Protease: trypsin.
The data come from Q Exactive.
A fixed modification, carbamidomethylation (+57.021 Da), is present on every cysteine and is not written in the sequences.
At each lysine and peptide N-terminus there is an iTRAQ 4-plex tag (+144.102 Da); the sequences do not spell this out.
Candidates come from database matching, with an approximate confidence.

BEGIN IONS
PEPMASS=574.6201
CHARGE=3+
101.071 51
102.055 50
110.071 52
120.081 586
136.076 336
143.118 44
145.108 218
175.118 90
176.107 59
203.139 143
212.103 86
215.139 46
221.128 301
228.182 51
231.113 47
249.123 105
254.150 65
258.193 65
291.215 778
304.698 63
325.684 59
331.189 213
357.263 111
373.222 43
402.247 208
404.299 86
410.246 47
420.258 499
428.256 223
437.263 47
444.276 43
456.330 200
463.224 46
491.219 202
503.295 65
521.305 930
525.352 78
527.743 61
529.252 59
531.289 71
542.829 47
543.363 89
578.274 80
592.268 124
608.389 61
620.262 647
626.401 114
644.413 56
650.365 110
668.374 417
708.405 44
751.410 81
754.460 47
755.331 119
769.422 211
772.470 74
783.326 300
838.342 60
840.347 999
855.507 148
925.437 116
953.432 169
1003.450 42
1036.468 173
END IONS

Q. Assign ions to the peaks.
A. 102.055 is immonium E, 120.081 is immonium F, 136.076 is immonium Y, 145.108 is cleaved tag, 215.139 is internal LT, 221.128 is internal TF-CO, 231.113 is internal TF-H2O, 249.123 is internal TF, 291.215 is y1, 325.684 is y4-H2O(2+), 331.189 is b1, 402.247 is y2-H2O, 420.258 is y2, 463.224 is a2, 491.219 is b2, 503.295 is y3-H2O, 521.305 is y3, 592.268 is a3, 620.262 is b3, 650.365 is y4-H2O, 668.374 is y4, 751.410 is y5-H2O, 755.331 is a4, 769.422 is y5, 783.326 is b4, 840.347 is b5, 925.437 is a6, 953.432 is b6, 1036.468 is b7-H2O

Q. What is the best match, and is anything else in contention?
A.
* WCEYGLTFTEK, 0.99

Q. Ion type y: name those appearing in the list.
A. y1, y2, y3, y4 and y5.